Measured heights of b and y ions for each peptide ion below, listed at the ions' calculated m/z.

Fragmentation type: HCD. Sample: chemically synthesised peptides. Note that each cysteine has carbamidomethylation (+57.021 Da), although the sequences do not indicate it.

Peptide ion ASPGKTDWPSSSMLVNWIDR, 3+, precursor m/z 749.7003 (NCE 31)
802.421: 999 y6+
703.352: 979 y5+
915.505: 659 y7+
175.119: 420 y1+
589.309: 300 y4+
1046.545: 240 y8+
159.076: 230 b2+
1133.577: 220 y9+
843.400: 200 b8+
403.230: 170 y3+
1220.609: 160 y10+
290.146: 150 y2+
1045.012: 150 y18++
657.320: 110 b7+
1307.641: 110 y11+
1404.694: 110 y12+
702.851: 60 y12++
1027.484: 50 b10+
1332.589: 50 b13+
401.714: 40 y6++
470.730: 40 b9++
514.246: 40 b10++
996.486: 40 y17++
1201.548: 40 b12+
601.278: 30 b12++
723.340: 30 b14++
1590.773: 30 y13+

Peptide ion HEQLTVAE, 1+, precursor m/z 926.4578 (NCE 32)
267.109: 999 b2+
395.167: 921 b3+
508.251: 821 b4+
609.299: 555 b5+
708.367: 555 b6+
779.405: 400 b7+
219.098: 78 y2+

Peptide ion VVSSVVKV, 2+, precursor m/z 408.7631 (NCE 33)
618.382: 999 y6+
246.181: 719 y2+
199.144: 440 b2+
373.208: 390 b4+
345.250: 240 y3+
717.451: 240 y7+
531.350: 110 y5+
286.176: 60 b3+
444.318: 60 y4+
472.277: 60 b5+
699.440: 40 b7+
118.086: 20 y1+

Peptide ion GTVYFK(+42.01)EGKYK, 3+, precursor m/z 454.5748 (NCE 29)
552.790: 999 y8++
471.258: 689 y7++
794.441: 559 y6+
941.509: 440 y7+
624.335: 430 y5+
602.324: 400 y9++
159.076: 260 b2+
495.293: 250 y4+
310.176: 150 y2+
397.724: 140 y6++
147.113: 130 y1+
1104.572: 70 y8+
438.271: 40 y3+
248.150: 20 y4++

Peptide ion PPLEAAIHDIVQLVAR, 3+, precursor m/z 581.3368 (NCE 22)
472.745: 999 b9++
529.287: 999 b10++
415.232: 500 b8++
578.822: 500 b11++
685.436: 500 y6+
822.975: 500 y15++

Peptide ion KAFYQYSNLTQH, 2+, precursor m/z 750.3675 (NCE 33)
156.077: 999 y1+
385.183: 80 y3+
284.135: 70 y2+
347.208: 50 b3+
699.342: 50 y6+
862.405: 50 y7+
1002.468: 50 b8+
200.139: 40 b2+
801.393: 40 b6+
498.267: 30 y4+
510.271: 30 b4+
638.330: 30 b5+
1344.658: 20 b11+

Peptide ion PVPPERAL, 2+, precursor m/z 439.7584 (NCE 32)
682.388: 999 y6+
341.698: 769 y6++
585.336: 729 y5+
293.171: 150 y5++
197.128: 140 b2+
359.240: 40 y3+
488.283: 40 y4+
132.102: 30 y1+
781.457: 30 y7+

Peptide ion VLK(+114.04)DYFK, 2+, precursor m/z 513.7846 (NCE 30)
814.409: 999 y5+
927.493: 470 y6+
464.250: 250 y6++
572.271: 220 y4+
213.160: 180 b2+
457.245: 170 y3+
147.113: 160 y1+
294.181: 100 y2+
455.298: 70 b3+
407.708: 40 y5++
733.388: 30 b5+
880.456: 30 b6+
570.325: 20 b4+

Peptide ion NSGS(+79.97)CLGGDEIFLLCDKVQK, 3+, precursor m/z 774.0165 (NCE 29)
811.416: 999 y14++
777.392: 390 y6+
890.476: 360 y7+
867.958: 260 y15++
1003.560: 260 y8+
202.082: 240 b2+
1150.629: 240 y9+
782.906: 140 y13++
947.974: 140 y16++
147.113: 110 y1+
575.818: 110 y9++
1057.329: 80 b10+
275.171: 70 y2+
445.742: 70 y7++
502.335: 70 y4+
1059.984: 70 y18++
389.200: 60 y6++
617.362: 60 y5+
632.360: 60 y10++
374.240: 50 y3+
1263.713: 50 y10+
754.395: 40 y12++

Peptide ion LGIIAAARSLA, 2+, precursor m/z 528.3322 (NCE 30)
659.383: 999 y7+
772.468: 569 y8+
588.346: 490 y6+
284.197: 450 b3+
517.309: 180 y5+
942.573: 110 y10+
171.113: 70 b2+
397.281: 50 b4+
446.272: 50 y4+
468.318: 30 b5+
885.552: 30 y9+
386.737: 20 y8++
427.266: 20 b9++
766.493: 20 b8+
203.139: 10 y2+

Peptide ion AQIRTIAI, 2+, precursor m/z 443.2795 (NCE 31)
686.456: 999 y6+
754.457: 859 b7+
683.420: 769 b6+
132.102: 749 y1+
570.336: 529 b5+
203.139: 430 y2+
200.103: 420 b2+
573.372: 330 y5+
469.288: 150 b4+
285.672: 80 b5++
342.214: 50 b6++
814.515: 50 y7+
313.187: 30 b3+

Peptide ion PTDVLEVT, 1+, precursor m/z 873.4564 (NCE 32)
314.135: 999 b3+
413.203: 909 b4+
655.330: 490 b6+
526.287: 310 b5+
754.398: 120 b7+
199.108: 100 b2+
219.134: 20 y2+
120.066: 10 y1+